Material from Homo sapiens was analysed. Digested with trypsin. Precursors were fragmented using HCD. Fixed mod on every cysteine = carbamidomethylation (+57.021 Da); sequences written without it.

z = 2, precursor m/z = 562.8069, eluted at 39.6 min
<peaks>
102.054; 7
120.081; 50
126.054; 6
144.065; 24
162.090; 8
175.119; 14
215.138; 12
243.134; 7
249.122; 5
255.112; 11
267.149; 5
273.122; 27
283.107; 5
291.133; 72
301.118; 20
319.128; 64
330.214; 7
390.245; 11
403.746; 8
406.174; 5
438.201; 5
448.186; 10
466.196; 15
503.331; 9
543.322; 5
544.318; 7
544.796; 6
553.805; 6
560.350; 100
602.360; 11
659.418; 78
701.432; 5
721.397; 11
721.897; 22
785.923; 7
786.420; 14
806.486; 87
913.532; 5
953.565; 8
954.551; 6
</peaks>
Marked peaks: y1 at 175.119, y3 at 390.245, y4 at 503.331, y5 at 560.350, y6 at 659.418, y6++ at 330.214, y7 at 806.486, y7++ at 403.746, y8 at 953.565, b2 at 319.128, b3 at 466.196, y5-NH3 at 543.322, b2-H2O at 301.118, b3-H2O at 448.186, a1 at 144.065, a2 at 291.133, a3 at 438.201, prec-H2O++ at 553.805, E immonium at 102.054, F immonium at 120.081
Call: [Acetyl]-EFFVGLSKR (99%)
Modifications: acetylation on the N-terminus; Formula: C53H81N13O14; Monoisotopic mass: 1123.6026 Da; Error: -3.0 ppm; Intensity explained: 76%; Protein: N(G),N(G)-dimethylarginine dimethylaminohydrolase 1 (DDAH1, O94760); Location: 137-145